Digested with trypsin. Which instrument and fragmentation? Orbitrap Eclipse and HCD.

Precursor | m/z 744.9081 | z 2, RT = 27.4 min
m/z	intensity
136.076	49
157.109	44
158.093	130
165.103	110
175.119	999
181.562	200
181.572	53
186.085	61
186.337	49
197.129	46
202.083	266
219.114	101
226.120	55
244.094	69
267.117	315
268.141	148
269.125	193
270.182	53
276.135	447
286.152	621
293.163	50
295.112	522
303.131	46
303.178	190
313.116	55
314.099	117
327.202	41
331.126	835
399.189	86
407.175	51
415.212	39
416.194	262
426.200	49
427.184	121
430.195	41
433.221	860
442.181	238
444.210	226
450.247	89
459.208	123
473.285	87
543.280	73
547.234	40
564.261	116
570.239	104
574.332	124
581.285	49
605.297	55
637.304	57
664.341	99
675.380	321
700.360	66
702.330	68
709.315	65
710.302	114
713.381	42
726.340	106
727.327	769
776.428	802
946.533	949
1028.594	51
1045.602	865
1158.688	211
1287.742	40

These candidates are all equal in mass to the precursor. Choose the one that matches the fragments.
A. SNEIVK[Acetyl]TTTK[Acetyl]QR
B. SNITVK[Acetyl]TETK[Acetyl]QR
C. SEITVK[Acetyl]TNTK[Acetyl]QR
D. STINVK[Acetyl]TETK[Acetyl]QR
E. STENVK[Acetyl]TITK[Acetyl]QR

Pick A, SNEIVK[Acetyl]TTTK[Acetyl]QR. In terms of matched b and y ions, the counts are 15 for A, 6 for B, 4 for C, 4 for D and 4 for E.

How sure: high
Assignments: y1-H2O at 157.109 | y1-NH3 at 158.093 | y1 at 175.119 | b2 at 202.083 | int. NE at 244.094 | int. VK[Acetyl] at 270.182 | y2-NH3 at 286.152 | a3 at 303.131 | y2 at 303.178 | b3-H2O at 313.116 | b3-NH3 at 314.099 | b3 at 331.126 | b4-H2O at 426.200 | b4-NH3 at 427.184 | b4 at 444.210 | y3 at 473.285 | b5 at 543.280 | y4 at 574.332 | y5 at 675.380 | b6 at 713.381 | y6 at 776.428 | y7 at 946.533 | y8 at 1045.602 | y9 at 1158.688 | y10 at 1287.742